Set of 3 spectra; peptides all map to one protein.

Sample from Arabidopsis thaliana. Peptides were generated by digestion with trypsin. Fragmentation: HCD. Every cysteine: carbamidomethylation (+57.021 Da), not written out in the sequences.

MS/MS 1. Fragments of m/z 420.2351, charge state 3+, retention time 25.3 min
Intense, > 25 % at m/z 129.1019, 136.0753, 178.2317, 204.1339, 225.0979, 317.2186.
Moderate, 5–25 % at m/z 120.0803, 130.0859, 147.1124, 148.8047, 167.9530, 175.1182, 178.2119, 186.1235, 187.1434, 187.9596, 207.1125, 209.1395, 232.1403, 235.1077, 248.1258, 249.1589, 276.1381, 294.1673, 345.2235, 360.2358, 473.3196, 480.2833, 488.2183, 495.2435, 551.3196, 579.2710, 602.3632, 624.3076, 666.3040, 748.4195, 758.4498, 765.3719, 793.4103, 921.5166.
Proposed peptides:
  LSHYGVELGRK, 99%
Peaks accounted for:
147.1124  y1
360.2358  y3
473.3196  y4
602.3632  y5
758.4498  y7
921.5166  y8
129.1019  y1-18
130.0859  y1-17
136.0753  Imm-Y

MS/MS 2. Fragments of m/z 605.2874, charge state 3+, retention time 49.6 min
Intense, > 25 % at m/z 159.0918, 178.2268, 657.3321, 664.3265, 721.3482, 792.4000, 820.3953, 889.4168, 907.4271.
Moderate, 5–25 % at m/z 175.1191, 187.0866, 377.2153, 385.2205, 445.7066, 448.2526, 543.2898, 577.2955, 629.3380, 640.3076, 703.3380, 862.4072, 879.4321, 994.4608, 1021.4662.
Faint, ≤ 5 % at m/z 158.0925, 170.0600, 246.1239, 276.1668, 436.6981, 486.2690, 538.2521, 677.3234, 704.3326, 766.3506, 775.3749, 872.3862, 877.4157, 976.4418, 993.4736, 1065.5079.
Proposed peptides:
  RLDTGNYSWGSEATTR, 99%
Peaks accounted for:
175.1191  y1
276.1668  y2
377.2153  y3
448.2526  y4
577.2955  y5
664.3265  y6
721.3482  y7
994.4608  y9
385.2205  b3
486.2690  b4
543.2898  b5
657.3321  b6
820.3953  b7
907.4271  b8
158.0925  y1-17
703.3380  y7-18
976.4418  y9-18
640.3076  b6-17
889.4168  b8-18
445.7066  b8-17^2
538.2521  b9-18^2
629.3380  a6
792.4000  a7
879.4321  a8
159.0918  Imm-W

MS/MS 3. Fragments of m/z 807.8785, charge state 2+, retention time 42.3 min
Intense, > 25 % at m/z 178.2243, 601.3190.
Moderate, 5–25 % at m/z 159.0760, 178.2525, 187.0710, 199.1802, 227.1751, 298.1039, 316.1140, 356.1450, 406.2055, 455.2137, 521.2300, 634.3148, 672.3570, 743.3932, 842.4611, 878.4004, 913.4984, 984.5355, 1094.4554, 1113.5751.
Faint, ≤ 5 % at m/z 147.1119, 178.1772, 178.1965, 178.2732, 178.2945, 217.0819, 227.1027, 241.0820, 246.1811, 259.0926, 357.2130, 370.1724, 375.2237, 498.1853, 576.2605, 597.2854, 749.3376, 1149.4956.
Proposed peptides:
  GEEGEEAAVAAPEEVK, 99%
Peaks accounted for:
147.1119  y1
246.1811  y2
375.2237  y3
601.3190  y5
672.3570  y6
743.3932  y7
842.4611  y8
913.4984  y9
984.5355  y10
1113.5751  y11
187.0710  b2
316.1140  b3
357.2130  y3-18
298.1039  b3-18
159.0760  a2
227.1027  internal-PE
241.0820  internal-EE-18
259.0926  internal-EE
356.1450  internal-PEE
455.2137  internal-PEEV

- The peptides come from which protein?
  Small ribosomal subunit protein eS8z (RPS8A, Q93VG5).

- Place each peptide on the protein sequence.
  RLDTGNYSWGSEATTR (60-75), LSHYGVELGRK (115-125), GEEGEEAAVAAPEEVK (136-151).

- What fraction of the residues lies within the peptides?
  Sequence coverage is 19% (43 of 222 residues).